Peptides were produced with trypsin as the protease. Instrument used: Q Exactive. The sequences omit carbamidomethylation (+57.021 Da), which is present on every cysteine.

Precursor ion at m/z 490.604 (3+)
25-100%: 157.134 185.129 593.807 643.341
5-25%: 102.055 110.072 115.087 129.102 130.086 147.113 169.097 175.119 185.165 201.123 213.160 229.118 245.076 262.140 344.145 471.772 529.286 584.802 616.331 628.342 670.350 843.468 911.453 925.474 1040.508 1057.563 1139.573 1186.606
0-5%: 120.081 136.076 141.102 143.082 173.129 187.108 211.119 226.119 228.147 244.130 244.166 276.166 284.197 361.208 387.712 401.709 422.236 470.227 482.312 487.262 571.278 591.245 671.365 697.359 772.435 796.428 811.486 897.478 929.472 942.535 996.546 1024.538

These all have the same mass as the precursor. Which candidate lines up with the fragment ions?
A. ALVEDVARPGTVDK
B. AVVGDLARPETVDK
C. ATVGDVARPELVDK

A: ALVEDVARPGTVDK. b and y ions that find a matching peak: 16 for A, 3 for B and 3 for C.

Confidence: 99%
Labelled peaks:
| m/z | ion |
|---|---|
| 102.055 | E immonium |
| 129.102 | y1-H2O |
| 130.086 | y1-NH3 |
| 147.113 | y1 |
| 157.134 | a2 |
| 173.129 | int TV-CO |
| 185.129 | b2 |
| 185.165 | int LV-CO |
| 201.123 | int TV |
| 213.160 | int LV |
| 228.147 | int AR |
| 229.118 | int VE |
| 244.130 | y2-H2O |
| 245.076 | int ED |
| 262.140 | y2 |
| 284.197 | b3 |
| 344.145 | int VED |
| 361.208 | y3 |
| 422.236 | y8²⁺ |
| 470.227 | int PGTVD |
| 471.772 | y9²⁺ |
| 529.286 | y10²⁺ |
| 584.802 | y11-H2O²⁺ |
| 593.807 | y11²⁺ |
| 616.331 | y6 |
| 643.341 | y12²⁺ |
| 772.435 | y7 |
| 843.468 | y8 |
| 942.535 | y9 |
| 1057.563 | y10 |
| 1186.606 | y11 |